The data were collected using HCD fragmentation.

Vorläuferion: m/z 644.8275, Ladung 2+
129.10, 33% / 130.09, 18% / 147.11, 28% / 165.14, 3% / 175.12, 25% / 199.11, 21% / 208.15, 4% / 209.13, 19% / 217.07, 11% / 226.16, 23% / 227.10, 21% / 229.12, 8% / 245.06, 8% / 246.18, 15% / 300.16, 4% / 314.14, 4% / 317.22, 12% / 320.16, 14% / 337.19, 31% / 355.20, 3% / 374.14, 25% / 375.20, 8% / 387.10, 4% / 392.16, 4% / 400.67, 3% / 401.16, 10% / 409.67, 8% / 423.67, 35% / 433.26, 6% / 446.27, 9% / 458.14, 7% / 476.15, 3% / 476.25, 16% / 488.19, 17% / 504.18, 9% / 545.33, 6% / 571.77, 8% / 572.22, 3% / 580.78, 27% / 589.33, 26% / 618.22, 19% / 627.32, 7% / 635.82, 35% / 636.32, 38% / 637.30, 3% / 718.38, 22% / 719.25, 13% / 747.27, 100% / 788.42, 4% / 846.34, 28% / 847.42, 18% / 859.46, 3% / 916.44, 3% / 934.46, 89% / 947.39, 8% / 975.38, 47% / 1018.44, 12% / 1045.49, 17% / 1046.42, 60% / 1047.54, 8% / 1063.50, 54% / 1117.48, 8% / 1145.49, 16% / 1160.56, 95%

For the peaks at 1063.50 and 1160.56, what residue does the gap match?
gap=97.06; residue=proline (P); residue mass=97.05

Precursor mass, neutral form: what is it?
That works out to 1287.640 Da: (m/z − 1.00728) × 2.

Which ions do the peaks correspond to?
y(1) +R = 175.12; y(3) +AE = 375.20; y(4) +T = 476.25; y(5) +L = 589.33; y(6) +E = 718.38; y(7) +E = 847.42; y(8) +S = 934.46; y(9) +E = 1063.50; y(10) +P = 1160.56; y(10)²⁺ = 580.78; b(2) +KP = 226.16; b(3) +E = 355.20; y(8)-H2O = 916.44; y(9)-H2O = 1045.49; y(10)-H2O²⁺ = 571.77; b(2)-H2O = 208.15; b(2)-NH3 = 209.13; b(3)-H2O = 337.19; parent-H2O²⁺ = 635.82; parent-NH3²⁺ = 636.32; internal PE-CO = 199.11; internal PE = 227.10; internal PES = 314.14

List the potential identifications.
KPESEELTAER
Match probability: 0.99

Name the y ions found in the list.
y1, y3, y4, y5, y6, y7, y8, y9 and y10.

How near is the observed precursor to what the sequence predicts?
m/z calculated: 644.8226. Resulting error: +7.6 ppm.

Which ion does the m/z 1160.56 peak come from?
The peak at m/z 1160.56 belongs to y(10), i.e. the last 10 residues (PESEELTAER), charge 1+.

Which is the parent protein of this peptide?
Protein disulfide-isomerase (P4HB, P07237), residues 328 to 338.